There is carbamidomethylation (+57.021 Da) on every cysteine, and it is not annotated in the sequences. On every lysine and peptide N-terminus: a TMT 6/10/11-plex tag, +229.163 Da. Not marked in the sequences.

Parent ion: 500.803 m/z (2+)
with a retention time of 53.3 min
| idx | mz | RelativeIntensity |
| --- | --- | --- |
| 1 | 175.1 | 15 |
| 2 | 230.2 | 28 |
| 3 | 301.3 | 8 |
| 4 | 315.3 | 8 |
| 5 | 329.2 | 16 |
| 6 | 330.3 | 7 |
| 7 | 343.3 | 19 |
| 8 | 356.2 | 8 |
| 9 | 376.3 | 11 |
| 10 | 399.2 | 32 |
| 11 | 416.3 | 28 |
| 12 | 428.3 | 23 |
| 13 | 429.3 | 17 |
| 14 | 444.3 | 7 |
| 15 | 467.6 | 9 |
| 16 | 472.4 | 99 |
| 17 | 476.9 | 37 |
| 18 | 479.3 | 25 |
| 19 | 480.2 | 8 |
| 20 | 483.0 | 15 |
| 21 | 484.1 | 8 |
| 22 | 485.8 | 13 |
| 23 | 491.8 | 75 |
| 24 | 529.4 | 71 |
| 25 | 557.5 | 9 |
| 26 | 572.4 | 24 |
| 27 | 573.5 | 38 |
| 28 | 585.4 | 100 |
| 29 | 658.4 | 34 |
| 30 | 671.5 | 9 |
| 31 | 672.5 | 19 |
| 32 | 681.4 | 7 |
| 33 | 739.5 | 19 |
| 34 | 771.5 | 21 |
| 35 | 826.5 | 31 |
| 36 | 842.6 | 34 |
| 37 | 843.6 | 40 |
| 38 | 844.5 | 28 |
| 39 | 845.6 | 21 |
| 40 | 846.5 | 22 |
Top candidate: LEIPGSR (very likely); alternatively LELPGSR (long shot)
I/L variants: identical fragment masses.
PTMs: only the fixed ones
Elemental formula: C41[13C]4H78N11[15N]O13
Monoisotopic mass: 999.5916 Da
Bonds covered: 5 of 6
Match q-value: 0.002
Residues the ladder does not order: P4-G5
Fragment ions, assuming the first: 585.4 (b3), 472.4 (b2), 491.8 (precursor-H2O 2+), 529.4 (y5), 658.4 (y6), 399.2 (y4-NH3), 826.5 (b6), 416.3 (y4), 343.3 (b1), 739.5 (b5), 175.1 (y1), 557.5 (a3), 315.3 (a1), 301.3 (y3-H2O), 444.3 (a2)

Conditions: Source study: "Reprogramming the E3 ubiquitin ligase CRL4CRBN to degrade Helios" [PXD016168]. This one is from Homo sapiens. Sample details: run type: fraction series; strain: Jurkat; material: cells; health: T-cell acute lymphoblastic leukemia cell line; time: 4 hours; tmt channels: vehicle (DMSO) x3, ALV1 1 µM, ALV2 1 µM; fraction: 15. Proteins were digested with trypsin. The spectra come from Orbitrap Fusion Lumos, and fragmentation was by CID. Low-resolution MS/MS; allow 0.5 m/z on fragment masses.